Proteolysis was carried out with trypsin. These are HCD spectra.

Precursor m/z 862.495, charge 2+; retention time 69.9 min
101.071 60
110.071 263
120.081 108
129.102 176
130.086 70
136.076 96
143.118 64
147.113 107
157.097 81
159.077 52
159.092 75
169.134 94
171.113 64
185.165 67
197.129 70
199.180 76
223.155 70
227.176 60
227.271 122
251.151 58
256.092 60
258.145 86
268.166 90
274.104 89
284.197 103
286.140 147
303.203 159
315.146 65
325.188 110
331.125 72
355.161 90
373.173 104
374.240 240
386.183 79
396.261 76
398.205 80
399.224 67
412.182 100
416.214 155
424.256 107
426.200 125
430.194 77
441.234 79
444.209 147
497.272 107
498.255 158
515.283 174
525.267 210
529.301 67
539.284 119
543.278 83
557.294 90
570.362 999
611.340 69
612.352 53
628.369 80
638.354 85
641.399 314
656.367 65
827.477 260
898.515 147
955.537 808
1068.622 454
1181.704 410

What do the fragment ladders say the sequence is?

Charge 2+ and m/z 862.495 put the neutral mass of the precursor at 1722.975 Da.

y series, C-terminal end first, starting from the mass of water plus a proton (19.018):
y1 147.113: +128.095 = K
y(n) 303.203: +156.090 = possibly R, or G + V (order not shown)
y(n) 374.240: +71.037 = A
y(n) 570.362: +196.122 = possibly P + V (order not shown)
y(n) 641.399: +71.037 = A
y(n) 827.477: +186.078 = W
y(n) 898.515: +71.038 = A
y(n) 955.537: +57.022 = G
y(n) 1068.622: +113.085 = L/I
y(n) 1181.704: +113.082 = L/I
What is left from the last y ion to MH+: 542.28 = residues not identified by this step

Series: b; read from: N-terminus; start: a proton (1.007):
b(n) 157.097: +156.090 = possibly R, or G + V (order not shown)
b(n) 258.145: +101.048 = T
b(n) 373.173: +115.028 = D
b(n) 430.194: +57.021 = G
b(n) 543.278: +113.084 = L/I
b(n) 656.367: +113.089 = L/I

Putting the steps together: (156.090 Da)TDGLLLGAWA(196.122 Da)A(156.090 Da)K. This is not a full sequence. Any L could be I.

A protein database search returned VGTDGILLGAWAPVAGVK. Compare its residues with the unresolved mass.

The gap of 156.090 is VG, calculated 156.090.
The gap of 196.122 is PV, calculated 196.121.
The gap of 156.090 is GV, calculated 156.090.
Total: 1722.967 Da calculated, 1722.975 Da from the precursor.

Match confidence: secure
Ions assigned:
570.362 y6
955.537 y10
1068.622 y11
1181.704 y12
641.399 y7
827.477 y8
374.240 y4
525.267 b6-H2O
129.102 a2
515.283 a6
303.203 y3
286.140 DGI internal
898.515 y9
325.188 PVAG internal
147.113 y1
424.256 PVAGV internal
373.173 b4
284.197 GIL internal
412.182 b5-H2O
169.134 PV-CO internal
268.166 APV internal
355.161 b4-H2O
274.104 GTD internal
258.145 b3
638.354 b7-H2O
543.278 b6
157.097 b2
628.369 a7
386.183 GAWA internal
430.194 b5
199.180 IL-CO internal
159.092 W immonium
331.125 GTDG internal
130.086 y1-NH3
197.129 PV internal
399.224 DGIL internal
315.146 GAW internal
656.367 b7
171.113 GI internal
143.118 GI-CO internal
227.176 IL internal
256.092 GTD-H2O internal
159.077 GT internal